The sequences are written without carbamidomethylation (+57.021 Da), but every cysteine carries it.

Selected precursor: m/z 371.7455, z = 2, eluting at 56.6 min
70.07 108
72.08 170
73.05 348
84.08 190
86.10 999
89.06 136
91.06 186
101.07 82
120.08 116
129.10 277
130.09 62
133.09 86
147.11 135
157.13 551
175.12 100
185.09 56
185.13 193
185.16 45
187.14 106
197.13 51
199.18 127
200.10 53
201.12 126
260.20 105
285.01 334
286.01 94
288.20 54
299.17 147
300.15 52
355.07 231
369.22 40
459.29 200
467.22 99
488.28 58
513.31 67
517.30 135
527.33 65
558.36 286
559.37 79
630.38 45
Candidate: ALVAQLK
Est. probability: 95%
Next best: none close
Modifications: none
Chemical formula: C34H63N9O9
Matched intensity: 54%
Backbone bonds with an ion: 4 of 6
Source protein: Adenomatous polyposis coli protein (Apc, Q61315)
Position in protein: 526-532
Protein's organism: Mus musculus
Observed mass: 741.476 Da
Order taken from the database: A1-L2, A4-Q5
Fragment matches:
72.08  imm. V
84.08  imm. K-NH3
86.10  imm. L/I
101.07  imm. Q
129.10  y1-H2O
130.09  y1-NH3
147.11  y1
157.13  a2
185.13  b2
200.10  AQ internal
260.20  y2
299.17  VAQ internal
459.29  y4
558.36  y5

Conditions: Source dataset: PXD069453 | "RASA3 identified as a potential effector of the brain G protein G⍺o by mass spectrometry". This one is from Mus musculus. Conditions of this sample: material: whole brain lysate immunoprecipitate; treatment: control IgG IP; extract: gel plug in-gel tryptic digest. Digestion was done with trypsin. MS used: Q Exactive Plus.